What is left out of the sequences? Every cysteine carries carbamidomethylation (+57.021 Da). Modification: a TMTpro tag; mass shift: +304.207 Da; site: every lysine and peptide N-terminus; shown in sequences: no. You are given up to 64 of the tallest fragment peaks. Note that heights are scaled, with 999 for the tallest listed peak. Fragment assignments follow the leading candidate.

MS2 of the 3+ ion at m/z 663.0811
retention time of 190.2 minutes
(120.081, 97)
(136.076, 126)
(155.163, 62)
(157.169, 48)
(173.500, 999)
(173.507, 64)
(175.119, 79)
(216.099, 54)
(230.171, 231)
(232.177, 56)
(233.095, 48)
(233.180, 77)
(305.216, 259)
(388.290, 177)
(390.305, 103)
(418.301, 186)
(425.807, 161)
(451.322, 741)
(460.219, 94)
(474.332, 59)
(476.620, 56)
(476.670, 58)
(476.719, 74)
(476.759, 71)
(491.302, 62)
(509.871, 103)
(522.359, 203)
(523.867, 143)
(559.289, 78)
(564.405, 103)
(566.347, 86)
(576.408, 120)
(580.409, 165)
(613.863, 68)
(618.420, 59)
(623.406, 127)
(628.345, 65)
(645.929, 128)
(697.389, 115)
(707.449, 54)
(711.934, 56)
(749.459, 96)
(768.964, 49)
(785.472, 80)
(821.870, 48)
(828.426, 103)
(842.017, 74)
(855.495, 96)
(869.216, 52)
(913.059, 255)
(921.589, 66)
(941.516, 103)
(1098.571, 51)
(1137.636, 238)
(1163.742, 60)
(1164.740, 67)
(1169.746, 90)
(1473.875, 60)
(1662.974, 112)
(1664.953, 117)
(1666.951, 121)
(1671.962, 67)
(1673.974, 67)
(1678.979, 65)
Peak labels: [(451.322, "y1"), (566.347, "y2"), (697.389, "y3"), (828.426, "y4"), (941.516, "y5"), (1137.636, "y7"), (785.472, "y8 2+"), (418.301, "b1"), (425.807, "b2 2+"), (474.332, "b3 2+"), (523.867, "b4 2+"), (580.409, "b5 2+"), (645.929, "b6 2+"), (768.964, "b8 2+"), (390.305, "a1"), (305.216, "cleaved tag")]
Peptide: IKPVLMMN[Deamidated]K 0.99
Modifications: deamidation on N8 | Calculated monoisotopic mass: 1986.2191 Da | Precursor error: +1.2 ppm | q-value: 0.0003 | Neutral mass: 1986.221 Da

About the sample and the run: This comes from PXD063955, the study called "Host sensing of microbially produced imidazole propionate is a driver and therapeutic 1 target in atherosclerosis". Sample from Mus musculus. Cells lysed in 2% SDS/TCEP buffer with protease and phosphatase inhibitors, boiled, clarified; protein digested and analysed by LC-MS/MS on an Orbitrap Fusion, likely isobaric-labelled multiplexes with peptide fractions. Proteins were digested with trypsin. Instrument: Orbitrap Fusion (fragmentation by HCD).